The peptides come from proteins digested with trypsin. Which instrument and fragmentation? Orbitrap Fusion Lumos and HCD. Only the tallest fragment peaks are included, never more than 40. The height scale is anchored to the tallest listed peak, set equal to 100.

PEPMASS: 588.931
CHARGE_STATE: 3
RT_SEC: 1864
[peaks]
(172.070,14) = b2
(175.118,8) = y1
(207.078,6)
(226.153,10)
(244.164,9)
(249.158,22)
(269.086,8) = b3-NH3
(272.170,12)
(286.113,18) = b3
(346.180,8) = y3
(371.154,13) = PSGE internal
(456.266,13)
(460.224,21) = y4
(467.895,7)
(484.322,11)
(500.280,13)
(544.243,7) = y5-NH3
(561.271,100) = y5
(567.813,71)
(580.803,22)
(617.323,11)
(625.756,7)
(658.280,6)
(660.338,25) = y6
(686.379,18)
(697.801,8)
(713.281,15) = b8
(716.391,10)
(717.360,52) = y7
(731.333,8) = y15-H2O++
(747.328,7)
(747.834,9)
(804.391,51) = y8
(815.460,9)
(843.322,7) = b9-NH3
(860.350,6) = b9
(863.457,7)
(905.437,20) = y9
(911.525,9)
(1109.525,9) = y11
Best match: NGNPSGEGFTSGVTNNGR
Confidence: 0.99
Modified residues: none
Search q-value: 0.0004
Measured neutral mass: 1763.771 Da
Residues whose order the peaks leave open: N1-G2, P4-E7, N16-G17